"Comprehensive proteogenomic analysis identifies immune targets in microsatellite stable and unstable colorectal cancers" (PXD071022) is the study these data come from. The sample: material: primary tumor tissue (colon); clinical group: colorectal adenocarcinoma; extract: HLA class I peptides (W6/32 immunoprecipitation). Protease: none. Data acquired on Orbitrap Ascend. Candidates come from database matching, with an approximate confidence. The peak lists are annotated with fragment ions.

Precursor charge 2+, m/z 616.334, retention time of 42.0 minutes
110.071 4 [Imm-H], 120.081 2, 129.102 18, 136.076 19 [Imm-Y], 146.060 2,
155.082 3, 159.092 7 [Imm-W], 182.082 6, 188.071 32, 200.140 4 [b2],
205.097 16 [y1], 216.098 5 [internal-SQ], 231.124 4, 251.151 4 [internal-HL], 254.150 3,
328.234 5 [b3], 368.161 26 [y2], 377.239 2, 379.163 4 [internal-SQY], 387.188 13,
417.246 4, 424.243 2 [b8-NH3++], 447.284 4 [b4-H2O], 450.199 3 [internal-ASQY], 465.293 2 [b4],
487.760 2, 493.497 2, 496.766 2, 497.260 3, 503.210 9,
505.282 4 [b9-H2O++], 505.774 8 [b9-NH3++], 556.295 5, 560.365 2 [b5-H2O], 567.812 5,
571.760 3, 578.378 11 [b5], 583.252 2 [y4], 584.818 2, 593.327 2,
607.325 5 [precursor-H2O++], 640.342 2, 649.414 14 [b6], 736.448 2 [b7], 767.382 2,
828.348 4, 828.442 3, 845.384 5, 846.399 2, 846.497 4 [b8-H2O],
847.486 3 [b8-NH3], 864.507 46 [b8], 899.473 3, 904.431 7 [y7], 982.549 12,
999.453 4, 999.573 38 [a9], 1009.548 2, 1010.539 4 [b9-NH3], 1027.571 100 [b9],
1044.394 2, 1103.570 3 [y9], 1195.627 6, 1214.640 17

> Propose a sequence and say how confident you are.
KAKHLASQYW 99%

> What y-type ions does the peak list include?
y1, y2, y4, y7 and y9.

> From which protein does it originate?
TBC1 domain family member 9B (TBC1D9B, Q66K14), residues 828 to 837.